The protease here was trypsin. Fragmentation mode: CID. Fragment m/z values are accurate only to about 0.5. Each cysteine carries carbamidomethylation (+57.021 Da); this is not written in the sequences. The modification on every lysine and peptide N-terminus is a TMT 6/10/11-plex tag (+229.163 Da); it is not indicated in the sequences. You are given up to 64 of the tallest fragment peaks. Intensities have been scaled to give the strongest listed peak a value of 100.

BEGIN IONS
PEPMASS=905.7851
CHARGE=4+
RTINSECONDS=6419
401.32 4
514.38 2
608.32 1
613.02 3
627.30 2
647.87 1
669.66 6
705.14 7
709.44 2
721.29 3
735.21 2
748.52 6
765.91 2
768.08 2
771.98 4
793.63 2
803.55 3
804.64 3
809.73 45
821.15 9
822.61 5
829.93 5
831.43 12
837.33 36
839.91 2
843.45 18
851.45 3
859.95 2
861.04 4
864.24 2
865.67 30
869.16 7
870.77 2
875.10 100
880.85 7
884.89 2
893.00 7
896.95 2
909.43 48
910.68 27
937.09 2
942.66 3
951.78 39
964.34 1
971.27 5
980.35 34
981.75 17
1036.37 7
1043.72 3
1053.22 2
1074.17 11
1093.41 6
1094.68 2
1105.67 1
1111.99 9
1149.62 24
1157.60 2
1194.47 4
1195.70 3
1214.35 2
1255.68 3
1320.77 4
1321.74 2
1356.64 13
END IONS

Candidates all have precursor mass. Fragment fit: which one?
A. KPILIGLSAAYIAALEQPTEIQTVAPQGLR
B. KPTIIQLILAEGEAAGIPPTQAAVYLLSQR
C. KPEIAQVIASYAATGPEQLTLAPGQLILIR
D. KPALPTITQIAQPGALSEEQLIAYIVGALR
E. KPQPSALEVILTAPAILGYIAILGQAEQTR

Answer: C
b and y ion matches: 4 for A, 6 for B, 20 for C, 3 for D and 4 for E.

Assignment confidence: 99%
Labelled peaks:
829.93: b11++
831.43: y15++
865.67: b12++
909.43: y8
951.78: b14++
980.35: y9
981.75: y19++
1093.41: y10
1194.47: y11
1356.64: b22++